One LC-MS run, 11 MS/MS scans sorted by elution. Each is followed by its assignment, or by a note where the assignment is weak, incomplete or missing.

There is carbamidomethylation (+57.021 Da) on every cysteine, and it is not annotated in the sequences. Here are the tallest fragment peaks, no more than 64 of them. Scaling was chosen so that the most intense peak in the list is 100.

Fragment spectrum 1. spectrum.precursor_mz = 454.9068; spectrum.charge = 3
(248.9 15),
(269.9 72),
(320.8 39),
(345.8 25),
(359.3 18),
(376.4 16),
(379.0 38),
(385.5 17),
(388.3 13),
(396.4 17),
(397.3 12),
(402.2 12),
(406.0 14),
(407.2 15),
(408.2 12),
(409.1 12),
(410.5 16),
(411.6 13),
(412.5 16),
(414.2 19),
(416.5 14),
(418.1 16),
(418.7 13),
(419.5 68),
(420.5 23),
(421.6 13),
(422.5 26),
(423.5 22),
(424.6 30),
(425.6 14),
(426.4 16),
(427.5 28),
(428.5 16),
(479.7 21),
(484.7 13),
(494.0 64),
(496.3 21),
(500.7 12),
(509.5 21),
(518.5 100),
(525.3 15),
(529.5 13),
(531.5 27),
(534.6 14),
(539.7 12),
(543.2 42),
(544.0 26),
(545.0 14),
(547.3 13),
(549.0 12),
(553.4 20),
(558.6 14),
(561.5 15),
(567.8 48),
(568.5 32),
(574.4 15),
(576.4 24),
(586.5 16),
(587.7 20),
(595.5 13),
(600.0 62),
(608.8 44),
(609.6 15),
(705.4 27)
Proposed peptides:
1. EVVHEESGHVLK | 99%
Mods: none | Elemental formula: C59H95N17O20 | Cleavages seen: 8 of 11 | Residues the ladder does not order: E1-V2, H4-E5, V10-L11
Ions assigned:
y9^2+ 518.5
b9-H2O^2+ 494.0
b11-H2O^2+ 600.0
y10^2+ 567.8
b11^2+ 608.8
y6^2+ 320.8
y10^3+ 379.0
y4 496.3
y5 553.4
y3 359.3
y7^2+ 385.5

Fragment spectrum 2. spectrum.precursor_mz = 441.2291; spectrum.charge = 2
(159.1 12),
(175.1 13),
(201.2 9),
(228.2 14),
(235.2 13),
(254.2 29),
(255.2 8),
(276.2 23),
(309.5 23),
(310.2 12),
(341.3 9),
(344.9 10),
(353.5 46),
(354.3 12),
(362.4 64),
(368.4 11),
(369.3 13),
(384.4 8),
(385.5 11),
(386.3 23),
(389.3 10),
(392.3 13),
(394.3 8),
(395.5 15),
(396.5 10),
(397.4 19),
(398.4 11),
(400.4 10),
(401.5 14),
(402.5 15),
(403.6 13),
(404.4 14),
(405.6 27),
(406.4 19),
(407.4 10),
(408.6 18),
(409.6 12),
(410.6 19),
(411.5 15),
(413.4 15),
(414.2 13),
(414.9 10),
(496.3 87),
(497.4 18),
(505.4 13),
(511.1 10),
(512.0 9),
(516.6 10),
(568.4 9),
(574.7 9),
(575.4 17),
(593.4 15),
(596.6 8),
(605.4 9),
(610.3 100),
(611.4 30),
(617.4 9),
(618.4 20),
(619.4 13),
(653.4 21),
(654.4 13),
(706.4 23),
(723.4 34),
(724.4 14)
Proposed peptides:
1. ASLNGYTR | 99%
Mods: none | Elemental formula: C37H60N12O13 | Cleavages seen: 5 of 7 | Residues the ladder does not order: A1-S2, G5-Y6
Ions assigned:
y5 610.3
y4 496.3
y6^2+ 362.4
y6 723.4
y5 13C 611.4
b3-H2O 254.2
b4 386.3
y6-NH3 706.4
y2 276.2
y4 13C 497.4
y6 13C 724.4
y1 175.1
b2 159.1

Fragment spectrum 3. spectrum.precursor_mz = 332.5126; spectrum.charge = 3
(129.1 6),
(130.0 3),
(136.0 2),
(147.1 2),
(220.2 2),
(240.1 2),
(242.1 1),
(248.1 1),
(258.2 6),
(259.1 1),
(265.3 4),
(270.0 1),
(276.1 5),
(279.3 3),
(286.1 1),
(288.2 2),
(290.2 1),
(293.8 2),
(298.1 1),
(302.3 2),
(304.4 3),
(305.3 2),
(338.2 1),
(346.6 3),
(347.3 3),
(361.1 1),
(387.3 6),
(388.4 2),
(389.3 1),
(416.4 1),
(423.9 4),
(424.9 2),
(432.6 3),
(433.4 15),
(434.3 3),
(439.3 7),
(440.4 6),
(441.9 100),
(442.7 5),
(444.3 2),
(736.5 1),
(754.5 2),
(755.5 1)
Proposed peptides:
1. KLEWYEK | 80%
Ions assigned:
y3 439.3
y1-H2O 129.1
y2-H2O 258.2
y2 276.1
b4^2+ 279.3
y5 754.5
y1 147.1
y5 13C 755.5

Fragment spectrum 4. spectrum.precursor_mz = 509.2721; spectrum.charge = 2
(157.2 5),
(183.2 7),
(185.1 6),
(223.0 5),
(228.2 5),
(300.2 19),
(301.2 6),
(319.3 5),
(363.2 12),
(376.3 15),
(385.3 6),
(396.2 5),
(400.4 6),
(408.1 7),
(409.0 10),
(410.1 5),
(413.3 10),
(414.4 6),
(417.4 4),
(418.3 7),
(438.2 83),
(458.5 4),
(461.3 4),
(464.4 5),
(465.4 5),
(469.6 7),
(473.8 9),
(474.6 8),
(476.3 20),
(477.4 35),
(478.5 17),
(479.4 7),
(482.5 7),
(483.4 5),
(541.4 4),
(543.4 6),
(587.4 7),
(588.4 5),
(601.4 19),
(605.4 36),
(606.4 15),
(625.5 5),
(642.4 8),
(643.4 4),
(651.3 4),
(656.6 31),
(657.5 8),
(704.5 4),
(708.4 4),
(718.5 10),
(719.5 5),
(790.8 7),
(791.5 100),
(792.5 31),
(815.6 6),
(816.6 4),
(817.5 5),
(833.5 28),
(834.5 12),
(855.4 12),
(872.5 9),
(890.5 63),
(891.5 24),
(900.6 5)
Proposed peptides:
1. ALDLQTGGSR | 99%
Mods: none | Elemental formula: C41H72N14O16 | Cleavages seen: 7 of 9 | Residues the ladder does not order: G8-R10
Ions assigned:
y6 605.4
y5 477.4
y8 833.5
b3 300.2
y4 376.3
y6 13C 606.4
y8 13C 834.5
b4 413.3
y7 718.5
y9^2+ 473.8
b6 642.4
y6-H2O 587.4
a4 385.3
b2 185.1
y3 319.3
y7 13C 719.5
b5 541.4
b6 13C 643.4

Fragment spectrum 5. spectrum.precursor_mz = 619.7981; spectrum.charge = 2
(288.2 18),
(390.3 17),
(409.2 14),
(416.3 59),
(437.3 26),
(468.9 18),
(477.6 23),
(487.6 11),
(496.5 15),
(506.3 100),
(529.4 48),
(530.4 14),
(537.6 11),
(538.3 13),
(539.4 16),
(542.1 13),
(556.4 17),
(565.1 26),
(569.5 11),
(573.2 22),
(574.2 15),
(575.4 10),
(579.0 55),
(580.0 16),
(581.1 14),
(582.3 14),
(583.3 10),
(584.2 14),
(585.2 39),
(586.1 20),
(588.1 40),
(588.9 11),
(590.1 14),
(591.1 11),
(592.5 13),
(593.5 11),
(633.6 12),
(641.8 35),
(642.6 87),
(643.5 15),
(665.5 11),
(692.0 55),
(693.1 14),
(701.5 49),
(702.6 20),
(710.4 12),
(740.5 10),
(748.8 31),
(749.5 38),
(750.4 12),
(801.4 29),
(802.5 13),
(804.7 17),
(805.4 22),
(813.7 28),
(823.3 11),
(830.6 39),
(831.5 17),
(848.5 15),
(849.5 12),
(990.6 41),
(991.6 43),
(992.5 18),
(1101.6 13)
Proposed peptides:
1. M[+15.9949]TCETAIQLR | 99%
Mods: oxidation on M1 | Elemental formula: C49H87N15O18S2 | Cleavages seen: 6 of 9 | Residues the ladder does not order: M1-T2, T5-A6, L9-R10
Ions assigned:
y3 416.3
y6 701.5
y4 529.4
y8 990.6
y7 830.6
b7-H2O 805.4
y6 13C 702.6
y2 288.2
y7 13C 831.5
b3 409.2
y4 13C 530.4
b4 538.3
b6 710.4
b7 823.3

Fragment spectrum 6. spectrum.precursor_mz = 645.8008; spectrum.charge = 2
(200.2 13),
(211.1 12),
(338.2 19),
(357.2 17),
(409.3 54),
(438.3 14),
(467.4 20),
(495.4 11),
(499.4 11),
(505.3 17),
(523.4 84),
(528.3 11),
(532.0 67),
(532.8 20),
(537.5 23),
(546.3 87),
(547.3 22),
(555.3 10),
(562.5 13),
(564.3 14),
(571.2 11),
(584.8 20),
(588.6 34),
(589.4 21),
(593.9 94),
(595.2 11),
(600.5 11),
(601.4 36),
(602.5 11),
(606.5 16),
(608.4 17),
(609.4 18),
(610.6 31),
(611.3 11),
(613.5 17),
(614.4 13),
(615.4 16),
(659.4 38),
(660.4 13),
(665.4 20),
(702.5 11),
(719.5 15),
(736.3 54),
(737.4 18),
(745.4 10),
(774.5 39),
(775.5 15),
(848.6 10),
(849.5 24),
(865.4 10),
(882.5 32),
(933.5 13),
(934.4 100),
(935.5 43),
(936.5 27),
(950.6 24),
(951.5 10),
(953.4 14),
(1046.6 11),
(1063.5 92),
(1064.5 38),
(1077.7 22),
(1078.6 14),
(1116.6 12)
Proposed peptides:
1. NLECDLHAYR | 99%
Mods: only the fixed ones | Elemental formula: C54H83N17O18S | Cleavages seen: 8 of 9 | Residues the ladder does not order: N1-L2
Ions assigned:
y7 934.4
y8 1063.5
y4 546.3
y3 409.3
y7 13C 935.5
y6 774.5
y8 13C 1064.5
y5 659.4
b7 882.5
y4 13C 547.3
y2 338.2
b3 357.2
y6 13C 775.5
b8 953.4
y5 13C 660.4
a2 200.2
b9 1116.6
b2-NH3 211.1
y4-H2O 528.3
b6 745.4
b7-NH3 865.4

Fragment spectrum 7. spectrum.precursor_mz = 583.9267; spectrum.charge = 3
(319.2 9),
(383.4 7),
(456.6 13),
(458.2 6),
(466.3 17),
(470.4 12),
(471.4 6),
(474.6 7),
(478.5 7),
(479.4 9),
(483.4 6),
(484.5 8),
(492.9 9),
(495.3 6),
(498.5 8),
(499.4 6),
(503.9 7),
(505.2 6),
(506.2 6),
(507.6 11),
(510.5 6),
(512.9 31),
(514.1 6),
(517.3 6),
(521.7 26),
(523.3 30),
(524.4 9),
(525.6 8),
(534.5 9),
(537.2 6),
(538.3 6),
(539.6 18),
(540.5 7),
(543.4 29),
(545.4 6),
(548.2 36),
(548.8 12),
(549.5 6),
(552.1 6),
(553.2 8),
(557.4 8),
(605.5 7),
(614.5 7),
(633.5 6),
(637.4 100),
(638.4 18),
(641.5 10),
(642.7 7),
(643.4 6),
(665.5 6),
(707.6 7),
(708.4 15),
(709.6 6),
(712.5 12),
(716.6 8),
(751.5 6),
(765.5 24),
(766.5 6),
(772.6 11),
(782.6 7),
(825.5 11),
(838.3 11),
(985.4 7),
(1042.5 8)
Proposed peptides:
1. LM[+15.9949]NDM[+15.9949]KGYKEDMSR | 80%
Ions assigned:
y5 or b5 637.4
y6 or b6 765.5
y5^2+ or b5^2+ 319.2
b8-H2O^2+ or y8-H2O^2+ 484.5

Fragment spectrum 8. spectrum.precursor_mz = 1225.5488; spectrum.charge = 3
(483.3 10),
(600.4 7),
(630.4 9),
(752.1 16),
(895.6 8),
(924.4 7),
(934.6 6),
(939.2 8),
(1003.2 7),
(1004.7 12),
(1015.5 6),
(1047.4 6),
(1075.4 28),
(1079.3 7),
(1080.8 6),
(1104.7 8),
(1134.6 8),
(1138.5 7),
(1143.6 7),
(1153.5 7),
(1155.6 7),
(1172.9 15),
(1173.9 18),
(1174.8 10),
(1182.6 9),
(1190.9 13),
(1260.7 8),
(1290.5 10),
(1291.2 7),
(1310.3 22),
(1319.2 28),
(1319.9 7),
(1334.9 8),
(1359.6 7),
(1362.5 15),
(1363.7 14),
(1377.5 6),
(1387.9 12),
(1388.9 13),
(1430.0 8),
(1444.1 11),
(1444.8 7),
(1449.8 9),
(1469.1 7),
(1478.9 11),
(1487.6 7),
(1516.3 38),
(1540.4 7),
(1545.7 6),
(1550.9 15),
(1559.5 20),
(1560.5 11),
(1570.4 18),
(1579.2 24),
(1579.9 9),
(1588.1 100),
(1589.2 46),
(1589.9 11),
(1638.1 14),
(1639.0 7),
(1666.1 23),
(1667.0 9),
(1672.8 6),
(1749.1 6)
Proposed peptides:
1. ASDAGVGSGSYSGGEEDGSQSSSLDQSPATSSESLKPR | 90%
Mods: none | Elemental formula: C146H232N44O67 | Cleavages seen: 18 of 37 | Residues the ladder does not order: A1-A4, G5-V6, S8-G9, S12-G13, E15-D17, G18-S19, S22-L24, P28-A29, T30-E33, S34-R38
Ions assigned:
y32^2+ 1588.1
y21^2+ 1075.4
y34^2+ 1666.1
y31^2+ 1559.5
y14^2+ 752.1
y11 1172.9
y27^2+ 1362.5
y13 13C 1388.9
y13 1387.9
y9 1004.7
y28^2+ 1444.1
y25^2+ 1290.5
b6-H2O 483.3
y12^2+ 630.4
y18^2+ 939.2
y17^2+ 895.6
y5 600.4
y29^2+ 1487.6
b14 1153.5
y19^2+ 1003.2

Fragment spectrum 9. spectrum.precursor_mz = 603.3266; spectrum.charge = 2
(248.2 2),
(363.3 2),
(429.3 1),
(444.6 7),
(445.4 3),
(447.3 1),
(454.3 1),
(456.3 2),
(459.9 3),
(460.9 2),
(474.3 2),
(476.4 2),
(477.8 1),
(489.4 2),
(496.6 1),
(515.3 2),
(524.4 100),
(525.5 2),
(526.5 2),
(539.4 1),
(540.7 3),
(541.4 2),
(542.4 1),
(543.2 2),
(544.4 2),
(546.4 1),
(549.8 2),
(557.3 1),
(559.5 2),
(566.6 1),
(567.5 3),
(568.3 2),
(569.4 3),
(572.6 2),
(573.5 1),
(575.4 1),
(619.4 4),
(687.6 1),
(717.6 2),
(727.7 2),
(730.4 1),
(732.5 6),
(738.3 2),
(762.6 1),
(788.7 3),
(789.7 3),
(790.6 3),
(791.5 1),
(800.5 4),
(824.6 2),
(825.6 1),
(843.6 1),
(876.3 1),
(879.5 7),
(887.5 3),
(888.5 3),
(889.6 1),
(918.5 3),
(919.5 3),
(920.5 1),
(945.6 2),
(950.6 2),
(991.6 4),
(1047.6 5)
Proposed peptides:
1. FLGGNKDRGNK | 90%
Mods: none | Elemental formula: C51H84N18O16 | Cleavages seen: 2 of 10 | Residues the ladder does not order: F1-N5, K6-D7, R8-K11
Ions assigned:
b7 732.5
b5 489.4
y4-H2O 456.3

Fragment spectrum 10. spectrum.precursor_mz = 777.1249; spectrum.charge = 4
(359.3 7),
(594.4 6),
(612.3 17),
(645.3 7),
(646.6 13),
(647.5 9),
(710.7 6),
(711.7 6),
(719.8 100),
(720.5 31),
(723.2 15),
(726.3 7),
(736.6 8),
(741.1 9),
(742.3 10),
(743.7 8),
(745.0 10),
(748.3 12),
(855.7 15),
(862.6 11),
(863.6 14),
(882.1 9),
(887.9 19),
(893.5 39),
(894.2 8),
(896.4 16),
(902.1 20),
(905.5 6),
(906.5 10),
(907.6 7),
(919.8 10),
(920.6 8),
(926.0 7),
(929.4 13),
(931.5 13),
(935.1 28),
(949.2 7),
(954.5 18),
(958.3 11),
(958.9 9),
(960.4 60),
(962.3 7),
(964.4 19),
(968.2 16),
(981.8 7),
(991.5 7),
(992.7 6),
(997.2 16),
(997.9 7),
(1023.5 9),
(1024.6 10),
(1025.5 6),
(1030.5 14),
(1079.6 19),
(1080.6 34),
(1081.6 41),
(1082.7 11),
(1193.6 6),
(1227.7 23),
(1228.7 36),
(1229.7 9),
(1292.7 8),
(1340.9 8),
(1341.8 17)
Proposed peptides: unidentified

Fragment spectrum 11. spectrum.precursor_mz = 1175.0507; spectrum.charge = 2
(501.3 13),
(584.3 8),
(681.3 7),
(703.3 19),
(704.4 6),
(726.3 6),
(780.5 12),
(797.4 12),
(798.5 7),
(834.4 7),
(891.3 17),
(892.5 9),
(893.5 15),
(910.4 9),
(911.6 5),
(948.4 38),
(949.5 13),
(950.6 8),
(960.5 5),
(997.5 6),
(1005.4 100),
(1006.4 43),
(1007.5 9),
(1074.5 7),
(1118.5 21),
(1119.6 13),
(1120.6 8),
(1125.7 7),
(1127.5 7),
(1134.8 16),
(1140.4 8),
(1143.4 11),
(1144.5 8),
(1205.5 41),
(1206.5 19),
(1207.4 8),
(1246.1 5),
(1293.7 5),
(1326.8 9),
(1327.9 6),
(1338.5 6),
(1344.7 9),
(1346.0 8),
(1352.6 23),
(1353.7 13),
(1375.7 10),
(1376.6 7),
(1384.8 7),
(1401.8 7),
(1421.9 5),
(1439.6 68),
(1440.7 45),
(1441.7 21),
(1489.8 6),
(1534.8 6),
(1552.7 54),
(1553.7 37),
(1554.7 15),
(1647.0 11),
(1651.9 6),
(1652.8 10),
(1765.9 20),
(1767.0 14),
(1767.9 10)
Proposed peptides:
1. AIADNVNVLSM[+15.9949]SLGGGMSDYYR | 99%
Mods: oxidation on M11 | Elemental formula: C99H157N27O35S2 | Cleavages seen: 13 of 21 | Residues the ladder does not order: A1-V6, S18-D19, Y20-R22
Ions assigned:
y9 1005.4
y13 1439.6
y14 1552.7
y13 13C 1440.7
y9 13C 1006.4
y11 1205.5
y8 948.4
y14 13C 1553.7
y12 1352.6
y10 1118.5
y16 1765.9
y5 703.3
y11 13C 1206.5
y7 891.3
b9-NH3 893.5
y16 13C 1767.0
y10 13C 1119.6
y12 13C 1353.7
y3 501.3
y8 13C 949.5
b8 797.4
b8-NH3 780.5
b13 1344.7
b13-H2O 1326.8
b9 910.4
b11 1144.5
b6 584.3
b8 13C 798.5
y6 834.4
b11-NH3 1127.5
b14 1401.8
b7-NH3 681.3
b14-NH3 1384.8
y14-H2O 1534.8
y5 13C 704.4
y15 1651.9
b13-H2O 13C 1327.9
b10 997.5
b9 13C 911.6

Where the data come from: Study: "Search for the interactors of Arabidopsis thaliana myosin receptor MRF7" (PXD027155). The sample was taken from Arabidopsis thaliana. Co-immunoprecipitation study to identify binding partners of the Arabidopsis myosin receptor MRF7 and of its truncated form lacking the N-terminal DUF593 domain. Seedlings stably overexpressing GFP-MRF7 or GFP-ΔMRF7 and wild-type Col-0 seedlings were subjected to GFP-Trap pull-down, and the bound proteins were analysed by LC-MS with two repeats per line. Two-week-old whole seedlings; GFP-Trap_A co-immunoprecipitation; short SDS-PAGE clean-up, 1 cm gel lane excised, trypsin digest; LC-MS/MS on LTQ Orbitrap Velos; Proteome Discoverer 1.4 SEQUEST search. Sample conditions: strain: Col-0; material: whole seedlings; genotype: overexpression of GFP-MRF7; treatment: GFP-Trap pull-down; time: 2 weeks; medium: half-strength MS agar; extract: GFP-Trap co-immunoprecipitate, in-gel trypsin digest. Proteolytic enzyme: trypsin. MS instrument: LTQ Orbitrap Velos | fragmentation: CID. Low-resolution MS/MS; allow 0.5 m/z on fragment masses.